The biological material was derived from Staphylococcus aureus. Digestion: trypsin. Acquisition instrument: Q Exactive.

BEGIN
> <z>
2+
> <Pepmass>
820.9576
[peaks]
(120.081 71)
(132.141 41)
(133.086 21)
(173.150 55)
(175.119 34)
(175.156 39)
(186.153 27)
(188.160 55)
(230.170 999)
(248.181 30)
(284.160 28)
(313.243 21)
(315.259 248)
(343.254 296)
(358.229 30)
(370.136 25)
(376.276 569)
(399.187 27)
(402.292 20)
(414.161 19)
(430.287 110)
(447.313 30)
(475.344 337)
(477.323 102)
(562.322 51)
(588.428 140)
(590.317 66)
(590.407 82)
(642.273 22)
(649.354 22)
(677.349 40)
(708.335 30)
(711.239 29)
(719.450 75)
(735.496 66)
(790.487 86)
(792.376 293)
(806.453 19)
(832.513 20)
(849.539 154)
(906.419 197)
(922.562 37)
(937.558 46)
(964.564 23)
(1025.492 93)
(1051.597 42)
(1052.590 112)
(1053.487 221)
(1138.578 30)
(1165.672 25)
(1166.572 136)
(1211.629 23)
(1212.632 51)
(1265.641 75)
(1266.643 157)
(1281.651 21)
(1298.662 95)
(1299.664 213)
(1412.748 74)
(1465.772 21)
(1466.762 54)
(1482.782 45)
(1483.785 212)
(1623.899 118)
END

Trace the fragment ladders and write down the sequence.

Precursor record: m/z 820.9576 | charge 2+ | neutral mass 1639.901 Da.

y-ion series, C-terminus onward, starting at 19.018 (water plus a proton):
y1 376.276: +357.258 = K(+229.16)
y2 475.344: +99.068 = V
y3 588.428: +113.084 = L/I
y4 735.496: +147.068 = F
y5 849.539: +114.043 = N
y6 964.564: +115.025 = D
y7 1051.597: +87.033 = S
y8 1211.629: +160.032 = C(+57.02)
y9 1298.662: +87.033 = S
Last y ion to MH+: 342.25 = L/I with the terminal +229.16

Reading the b ions from the N-terminus, with a proton (1.007) as the start:
b1 343.254: +342.247 = L/I with the terminal +229.16
b2 430.287: +87.033 = S
b3 590.317: +160.030 = C(+57.02)
b4 677.349: +87.032 = S
b5 792.376: +115.027 = D
b6 906.419: +114.043 = N
b7 1053.487: +147.068 = F
b8 1166.572: +113.085 = L/I
b9 1265.641: +99.069 = V
From the end of the b ladder to the whole peptide (MH+, less water): 357.26 = K(+229.16)

Spectrum assigned to (tmt)-ISC(cam)SDNFIVK(tmt) (calc. 1639.901 Da). Note that the steps do not separate L from I.

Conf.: 99%
Ion assignments:
| m/z | ion |
|---|---|
| 120.081 | imm(F) |
| 230.170 | whole tag |
| 315.259 | a1 |
| 343.254 | b1 |
| 376.276 | y1 |
| 402.292 | a2 |
| 430.287 | b2 |
| 475.344 | y2 |
| 562.322 | a3 |
| 588.428 | y3 |
| 590.317 | b3 |
| 649.354 | a4 |
| 677.349 | b4 |
| 735.496 | y4 |
| 792.376 | b5 |
| 832.513 | y5-17 |
| 849.539 | y5 |
| 906.419 | b6 |
| 964.564 | y6 |
| 1025.492 | a7 |
| 1051.597 | y7 |
| 1053.487 | b7 |
| 1138.578 | a8 |
| 1166.572 | b8 |
| 1211.629 | y8 |
| 1265.641 | b9 |
| 1298.662 | y9 |